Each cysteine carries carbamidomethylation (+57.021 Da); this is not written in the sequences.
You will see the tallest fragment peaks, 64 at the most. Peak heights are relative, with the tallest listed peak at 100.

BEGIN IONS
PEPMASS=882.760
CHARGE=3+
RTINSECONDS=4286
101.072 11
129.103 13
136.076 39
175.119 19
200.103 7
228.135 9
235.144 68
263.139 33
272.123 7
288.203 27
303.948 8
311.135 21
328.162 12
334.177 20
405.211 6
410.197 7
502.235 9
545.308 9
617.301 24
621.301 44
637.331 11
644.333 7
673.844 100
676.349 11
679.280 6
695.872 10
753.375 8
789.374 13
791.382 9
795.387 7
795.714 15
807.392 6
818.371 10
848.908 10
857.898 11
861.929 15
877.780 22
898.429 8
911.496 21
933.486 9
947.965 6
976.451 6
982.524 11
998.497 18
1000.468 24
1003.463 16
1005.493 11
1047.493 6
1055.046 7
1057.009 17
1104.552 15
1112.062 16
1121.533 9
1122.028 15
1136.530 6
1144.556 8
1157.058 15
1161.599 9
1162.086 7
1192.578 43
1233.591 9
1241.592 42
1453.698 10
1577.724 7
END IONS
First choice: YVAAELGLDHPGKEYPNICAGTDR [90%]
Mods: only the fixed ones; Elemental formula: C115H176N32O38S; Calculated mass: 2645.2544 Da; Bond coverage: 11 of 23; Organism: Mus musculus; Precursor neutral mass: 2645.258 Da
Interpreted peaks:
- immonium Y, 136.076
- y_1, 175.119
- a_2, 235.144
- b_2, 263.139
- int AAE, 272.123
- b_3, 334.177
- b_4, 405.211
- y_9^2, 502.235
- b_13^2, 676.349
- y_6, 679.280
- y_14^2, 789.374
- y_22^3, 795.387
- y_22^3 M+1, 795.714
- y_15-H2O^2, 848.908
- y_15^2, 857.898
- b_16-H2O^2, 861.929
- y_18^2, 1000.468
- y_9, 1003.463
- y_19^2, 1057.009
- y_20^2, 1121.533
- y_20^2 M+1, 1122.028
- y_21^2, 1157.058
- y_22^2, 1192.578
- y_23-NH3^2, 1233.591
- y_14, 1577.724

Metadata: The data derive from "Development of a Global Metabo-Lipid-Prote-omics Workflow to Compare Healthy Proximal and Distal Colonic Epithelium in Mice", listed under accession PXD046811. The sample comes from Mus musculus. Sample conditions: genotype: wild type; health: healthy. Enzyme: trypsin. Mass spectrometer Q Exactive HF-X, fragmentation HCD.